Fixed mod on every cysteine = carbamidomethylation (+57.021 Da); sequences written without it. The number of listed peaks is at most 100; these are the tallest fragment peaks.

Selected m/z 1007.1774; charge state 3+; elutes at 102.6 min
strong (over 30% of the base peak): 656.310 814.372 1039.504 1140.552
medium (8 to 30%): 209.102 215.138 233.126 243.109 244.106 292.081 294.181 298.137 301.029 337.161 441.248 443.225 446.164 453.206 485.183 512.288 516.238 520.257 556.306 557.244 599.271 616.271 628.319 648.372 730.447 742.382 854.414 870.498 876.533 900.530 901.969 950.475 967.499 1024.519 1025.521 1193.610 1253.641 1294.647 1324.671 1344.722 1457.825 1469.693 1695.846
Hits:
1) AHQYGVPTIGWGSDILALTPAETEAFFK (prob. 0.99)
Chemical formula: C141H207N33O41
Calculated mass: 3018.5127 Da
Precursor error: -0.8 ppm
Cleavages seen: 16 of 27
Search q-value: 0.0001
Protein match: Putative Peptidase M16 (NITMOv2_4603, A0A0K2GJ59)
Location: 263-290
Protein's organism: Nitrospira moscoviensis
Fragment annotation: 209.102 b2, 215.138 int(TI), 244.106 int(GW), 294.181 y2, 298.137 int(PAE), 337.161 b3, 441.248 y3, 446.164 int(WGSD), 512.288 y4, 520.257 y9 2+, 557.244 b5, 628.319 a6, 656.310 b6, 742.382 y6, 854.414 b8, 950.475 b9-NH3, 967.499 b9, 1024.519 b10, 1039.504 y9, 1140.552 y10, 1253.641 y11, 1324.671 y12, 1469.693 b14, 1695.846 b16

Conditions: The biological material was derived from Nitrospira moscoviensis. Sample details: run type: fraction series; strain: M-1; genome: NZ_CP011801.1; material: cells; medium: NOB mineral salts medium with nitrite; setting: membrane bioreactor, steady state; extract: soluble protein fraction, high pH reversed-phase fractionated; fraction: high pH fraction 7. The proteins had been digested by trypsin. Data acquired on Q Exactive.